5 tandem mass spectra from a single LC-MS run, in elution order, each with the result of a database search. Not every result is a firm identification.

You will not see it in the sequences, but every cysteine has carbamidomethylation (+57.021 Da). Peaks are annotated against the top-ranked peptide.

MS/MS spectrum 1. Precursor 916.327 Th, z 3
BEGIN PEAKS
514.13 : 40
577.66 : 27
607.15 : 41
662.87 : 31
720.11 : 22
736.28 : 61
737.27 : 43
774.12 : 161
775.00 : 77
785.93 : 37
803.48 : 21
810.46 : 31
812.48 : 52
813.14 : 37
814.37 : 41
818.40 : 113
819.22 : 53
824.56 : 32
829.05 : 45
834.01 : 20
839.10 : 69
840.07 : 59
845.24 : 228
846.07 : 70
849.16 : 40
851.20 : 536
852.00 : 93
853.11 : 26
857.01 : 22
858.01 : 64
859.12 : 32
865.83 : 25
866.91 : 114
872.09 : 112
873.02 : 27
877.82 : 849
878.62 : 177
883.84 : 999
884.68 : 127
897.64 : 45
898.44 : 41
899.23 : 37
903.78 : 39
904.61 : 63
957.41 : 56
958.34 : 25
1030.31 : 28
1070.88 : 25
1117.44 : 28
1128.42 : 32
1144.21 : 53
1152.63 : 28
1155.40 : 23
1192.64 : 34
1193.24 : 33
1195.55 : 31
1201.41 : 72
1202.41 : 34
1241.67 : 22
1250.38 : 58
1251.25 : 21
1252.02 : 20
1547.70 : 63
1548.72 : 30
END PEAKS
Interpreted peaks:
mz,ion
607.15,y5
736.28,y6
1030.31,y8
1117.44,y17^2+
1195.55,y19^2+
514.13,b5
1070.88,b17^2+
1128.42,b18^2+
1250.38,b20^2+
662.87,b12-98^2+
810.46,b14-98^2+
957.41,b16-98^2+
1144.21,b19-98^2+
1201.41,b20-98^2+
883.84,precursor-98^3+
Rank 1: KNDGVKES[Phospho]SES[Phospho]TNT[Phospho]T[Phospho]IEDEDTK
Estimated confidence: less likely, 10%
Also possible: KNDGVKESS[Phospho]ES[Phospho]TNT[Phospho]T[Phospho]IEDEDTK, less likely, 10%; KNDGVKESS[Phospho]ES[Phospho]T[Phospho]NTT[Phospho]IEDEDTK, less likely, 10%; KNDGVKES[Phospho]SES[Phospho]T[Phospho]NTT[Phospho]IEDEDTK, less likely, 10%
The doubt is over which residue is modified.

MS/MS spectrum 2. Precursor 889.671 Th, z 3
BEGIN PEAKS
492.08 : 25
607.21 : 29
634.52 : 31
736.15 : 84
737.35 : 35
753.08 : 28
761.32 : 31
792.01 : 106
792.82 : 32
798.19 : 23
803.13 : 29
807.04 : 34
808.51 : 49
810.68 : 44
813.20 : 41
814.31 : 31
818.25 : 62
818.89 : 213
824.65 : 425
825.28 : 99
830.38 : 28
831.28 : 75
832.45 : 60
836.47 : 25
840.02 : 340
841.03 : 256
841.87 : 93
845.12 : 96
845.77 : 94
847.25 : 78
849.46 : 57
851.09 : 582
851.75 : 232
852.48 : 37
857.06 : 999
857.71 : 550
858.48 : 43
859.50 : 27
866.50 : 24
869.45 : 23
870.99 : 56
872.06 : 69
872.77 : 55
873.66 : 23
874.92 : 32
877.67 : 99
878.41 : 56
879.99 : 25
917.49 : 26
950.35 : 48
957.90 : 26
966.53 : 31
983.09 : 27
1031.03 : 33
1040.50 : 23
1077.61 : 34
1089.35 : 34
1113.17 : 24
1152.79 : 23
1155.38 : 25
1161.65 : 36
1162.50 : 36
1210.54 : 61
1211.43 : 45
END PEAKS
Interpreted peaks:
mz,ion
607.21,y5
736.15,y6
849.46,y7
950.35,y8
917.49,b16-98^2+
1161.65,b20-98^2+
857.06,precursor-98^3+
737.35,y6 M+1
Rank 1: KNDGVKESS[Phospho]ES[Phospho]T[Phospho]NTTIEDEDTK
Estimated confidence: less likely, 15%
Also possible: KNDGVKES[Phospho]S[Phospho]ES[Phospho]TNTTIEDEDTK, less likely, 15%; KNDGVKESS[Phospho]ES[Phospho]TNT[Phospho]TIEDEDTK, less likely, 10%; KNDGVKES[Phospho]SES[Phospho]T[Phospho]NTTIEDEDTK, less likely, 10%
The doubt is over which residue is modified.

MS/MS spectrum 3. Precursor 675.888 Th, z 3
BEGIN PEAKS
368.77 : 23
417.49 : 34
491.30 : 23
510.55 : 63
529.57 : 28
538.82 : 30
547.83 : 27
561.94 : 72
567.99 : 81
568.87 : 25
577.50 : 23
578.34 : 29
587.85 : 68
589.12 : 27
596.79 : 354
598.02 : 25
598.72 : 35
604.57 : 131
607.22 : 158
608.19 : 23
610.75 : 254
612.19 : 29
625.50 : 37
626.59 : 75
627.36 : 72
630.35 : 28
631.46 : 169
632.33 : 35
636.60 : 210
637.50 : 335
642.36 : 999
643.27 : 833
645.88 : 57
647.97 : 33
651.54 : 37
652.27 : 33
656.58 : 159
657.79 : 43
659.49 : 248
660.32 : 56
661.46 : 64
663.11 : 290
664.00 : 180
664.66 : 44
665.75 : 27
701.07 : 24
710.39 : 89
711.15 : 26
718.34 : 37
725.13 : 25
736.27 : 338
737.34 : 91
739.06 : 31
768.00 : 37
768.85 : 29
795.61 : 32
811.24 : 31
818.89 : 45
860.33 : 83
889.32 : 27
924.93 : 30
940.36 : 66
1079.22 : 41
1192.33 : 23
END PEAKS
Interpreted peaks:
mz,ion
607.22,y5
736.27,y6
663.11,y10^2+
710.39,b11^2+
1079.22,b9-98
1192.33,b10-98
596.79,b10-98^2+
636.60,b10-18^2+
608.19,y5 M+1
737.34,y6 M+1
Rank 1: ESS[Phospho]ESTNT[Phospho]T[Phospho]IEDEDTK
Estimated confidence: less likely, 10%
Also possible: ES[Phospho]SESTNT[Phospho]T[Phospho]IEDEDTK, less likely, 10%; ES[Phospho]S[Phospho]ES[Phospho]TNTTIEDEDTK, less likely, 10%; ESS[Phospho]EST[Phospho]NT[Phospho]TIEDEDTK, less likely, 5%
The doubt is over which residue is modified.

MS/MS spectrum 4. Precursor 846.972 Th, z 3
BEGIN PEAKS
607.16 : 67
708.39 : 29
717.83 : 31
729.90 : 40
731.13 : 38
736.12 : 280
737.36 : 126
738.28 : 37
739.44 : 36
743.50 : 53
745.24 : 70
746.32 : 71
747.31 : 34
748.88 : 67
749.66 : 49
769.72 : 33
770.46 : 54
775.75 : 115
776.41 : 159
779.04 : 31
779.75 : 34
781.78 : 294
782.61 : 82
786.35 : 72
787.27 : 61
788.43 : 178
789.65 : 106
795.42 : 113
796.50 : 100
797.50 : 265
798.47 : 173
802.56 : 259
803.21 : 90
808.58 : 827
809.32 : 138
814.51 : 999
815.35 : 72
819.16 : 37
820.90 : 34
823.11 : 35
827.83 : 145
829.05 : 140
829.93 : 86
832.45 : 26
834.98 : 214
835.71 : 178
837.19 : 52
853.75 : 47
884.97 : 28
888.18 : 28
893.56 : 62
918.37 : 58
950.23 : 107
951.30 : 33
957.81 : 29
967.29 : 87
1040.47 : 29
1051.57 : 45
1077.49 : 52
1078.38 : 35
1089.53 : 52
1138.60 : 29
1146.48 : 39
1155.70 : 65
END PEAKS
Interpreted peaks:
mz,ion
607.16,y5
950.23,y8
1051.57,y9
781.78,y13^2+
809.32,y20^3+
795.42,b13^2+
967.29,b16^2+
746.32,b13-98^2+
814.51,precursor-98^3+
951.30,y8 M+1
Rank 1: NDGVKES[Phospho]S[Phospho]ES[Phospho]TNTTIEDEDTK
Estimated confidence: less likely, 15%
Also possible: NDGVKES[Phospho]SES[Phospho]T[Phospho]NTTIEDEDTK, less likely, 15%; NDGVKESS[Phospho]ES[Phospho]T[Phospho]NTTIEDEDTK, less likely, 15%; NDGVKES[Phospho]S[Phospho]EST[Phospho]NTTIEDEDTK, less likely, 5%
The doubt is over which residue is modified.

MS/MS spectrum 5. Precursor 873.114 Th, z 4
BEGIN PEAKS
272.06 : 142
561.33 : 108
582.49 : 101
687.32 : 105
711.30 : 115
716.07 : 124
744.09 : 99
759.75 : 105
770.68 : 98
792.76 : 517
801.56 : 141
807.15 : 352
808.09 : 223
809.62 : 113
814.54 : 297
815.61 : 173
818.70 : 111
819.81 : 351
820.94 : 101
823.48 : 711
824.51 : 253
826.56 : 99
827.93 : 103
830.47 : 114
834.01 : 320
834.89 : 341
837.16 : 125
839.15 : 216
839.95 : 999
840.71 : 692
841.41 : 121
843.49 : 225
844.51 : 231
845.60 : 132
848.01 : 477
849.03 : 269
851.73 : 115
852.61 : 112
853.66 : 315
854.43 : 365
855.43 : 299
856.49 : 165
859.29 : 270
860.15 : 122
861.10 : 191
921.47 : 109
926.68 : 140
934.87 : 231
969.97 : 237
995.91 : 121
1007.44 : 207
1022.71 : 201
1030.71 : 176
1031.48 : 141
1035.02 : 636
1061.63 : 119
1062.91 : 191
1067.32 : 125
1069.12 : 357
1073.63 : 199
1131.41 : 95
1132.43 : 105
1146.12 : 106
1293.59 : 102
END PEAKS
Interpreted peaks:
mz,ion
272.06,y2
687.32,y6
716.07,y12^2+
1131.41,y19^2+
969.97,y26^3+
1069.12,y29^3+
582.49,b6
711.30,b7
926.68,b10 or y25^3+
1007.44,y17-18^2+ or y27^3+
848.01,precursor-98^4+
Rank 1: NGILAIEGTGSDVDDDM[Oxidation]S[Phospho]GDEKQDNESNVDPR with an M+1 precursor
Estimated confidence: less likely, 30%
Also possible: NGILAIEGTGS[Phospho]DVDDDM[Oxidation]SGDEKQDNESNVDPR with an M+1 precursor, less likely, 25%; NGILAIEGTGSDVDDDM[Oxidation]SGDEKQDNES[Phospho]NVDPR with an M+1 precursor, less likely, 20%; NGILAIEGT[Phospho]GSDVDDDM[Oxidation]SGDEKQDNESNVDPR with an M+1 precursor, less likely, 5%
The doubt is over which residue is modified.

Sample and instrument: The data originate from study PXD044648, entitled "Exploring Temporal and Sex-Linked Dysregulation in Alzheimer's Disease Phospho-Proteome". This sample is of Mus musculus origin. Sample details: material: hippocampus; time: 9 months of age; extract: TiO2-enriched phosphopeptides. The protein sample was treated with trypsin for digestion. Instrument: LTQ Orbitrap Elite; fragmentation: CID. Fragment tolerance: 0.5 m/z.